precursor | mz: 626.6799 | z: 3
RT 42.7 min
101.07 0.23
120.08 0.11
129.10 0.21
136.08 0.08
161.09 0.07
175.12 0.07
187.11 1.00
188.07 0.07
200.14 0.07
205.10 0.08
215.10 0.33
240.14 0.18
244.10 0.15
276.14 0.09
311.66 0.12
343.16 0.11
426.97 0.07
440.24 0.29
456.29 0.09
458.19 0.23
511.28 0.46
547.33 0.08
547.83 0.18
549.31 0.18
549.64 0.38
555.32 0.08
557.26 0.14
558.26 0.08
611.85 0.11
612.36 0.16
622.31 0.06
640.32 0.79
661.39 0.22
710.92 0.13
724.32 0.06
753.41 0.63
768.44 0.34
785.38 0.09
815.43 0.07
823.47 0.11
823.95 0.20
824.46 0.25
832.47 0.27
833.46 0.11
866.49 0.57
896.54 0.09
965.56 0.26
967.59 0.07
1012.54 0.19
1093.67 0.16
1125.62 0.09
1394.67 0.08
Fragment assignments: y1 at 175.12; y4 at 440.24; y5 at 511.28; y6 at 640.32; y7 at 753.41; y8 at 866.49; y9 at 965.56; y10 at 1093.67; y10 2+ at 547.33; y11 2+ at 611.85; y12 2+ at 661.39; y13 2+ at 710.92; y14 2+ at 768.44; y15 2+ at 832.47; b2 at 215.10; b3 at 343.16; b4 at 458.19; b5 at 557.26; b7 at 785.38; b9 at 1012.54; b10 at 1125.62; y6-H2O at 622.31; y6-H2O 2+ at 311.66; y15-H2O 2+ at 823.47; y15-NH3 2+ at 823.95; a2 at 187.11; internal-QD at 244.10; internal-VVEK at 456.29; Q immonium at 101.07; y11 2+ iso1 at 612.36; y15-NH3 2+ iso1 at 824.46
Suggested sequence: DVQDVVEKVLIEAGHAR
Probability: 99%
Formula: C81H136N24O27; Precursor mass error: +9.1 ppm; Bond coverage: 13 of 16; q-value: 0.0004; Measured neutral mass: 1877.018 Da

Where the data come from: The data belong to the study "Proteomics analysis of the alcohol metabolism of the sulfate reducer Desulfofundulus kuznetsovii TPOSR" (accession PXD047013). The sample originates from Desulfofundulus sp. TPOSR. The sample: strain: TPOSR (DSM 110707); genome: GCF_011393055.1; material: cells; treatment: methanol (20 mM) as electron donor; time: mid-exponential phase. Cleaved with trypsin. Acquisition details: instrument Orbitrap Exploris 480, fragmentation HCD.